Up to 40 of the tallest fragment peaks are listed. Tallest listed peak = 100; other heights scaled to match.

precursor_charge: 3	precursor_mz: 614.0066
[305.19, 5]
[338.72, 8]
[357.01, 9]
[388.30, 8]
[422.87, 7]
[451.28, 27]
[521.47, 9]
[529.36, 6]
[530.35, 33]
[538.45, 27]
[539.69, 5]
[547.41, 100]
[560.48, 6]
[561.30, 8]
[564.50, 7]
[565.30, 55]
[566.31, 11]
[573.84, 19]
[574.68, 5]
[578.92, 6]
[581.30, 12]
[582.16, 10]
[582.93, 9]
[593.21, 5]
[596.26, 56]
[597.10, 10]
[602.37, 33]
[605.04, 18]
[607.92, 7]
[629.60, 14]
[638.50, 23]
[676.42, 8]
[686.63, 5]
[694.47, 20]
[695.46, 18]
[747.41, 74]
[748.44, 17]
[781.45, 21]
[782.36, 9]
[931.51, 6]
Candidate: K(+304.21)QDAPSQSENK(+304.21), probability 90%; else (+304.21)-KQDAPSQSENK(+304.21), probability 5%
Modified residues: a TMTpro tag on K1 and a TMTpro tag on K11 | Chemical formula: C65[13C]14H132N18[15N]4O27 | Mass error: -0.2 ppm | Matched intensity: 64% | Bond coverage: 9 of 10 | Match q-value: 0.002 | Order taken from the database: K1-Q2
Annotated peaks, taking the likeliest candidate: b5²⁺ at 422.87, y1 at 451.28, b7-H2O²⁺ at 521.47, b7²⁺ at 530.35, y7-H2O²⁺ at 538.45, y7²⁺ at 547.41, b2 at 561.30, y2 at 565.30, y2 iso1 at 566.31, b8²⁺ or y8-H2O²⁺ at 573.84, b9²⁺ at 638.50, b3 at 676.42, y3 at 694.47, b4 at 747.41, b4 iso1 at 748.44, y4 at 781.45, y4 iso1 at 782.36, b6 at 931.51

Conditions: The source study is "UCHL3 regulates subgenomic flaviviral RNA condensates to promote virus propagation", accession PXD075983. Source organism: Homo sapiens. For digestion, trypsin was used. The instrument in this experiment was Q Exactive HF; ions were fragmented by CID. The fragment scans are low resolution (about ±0.5 m/z).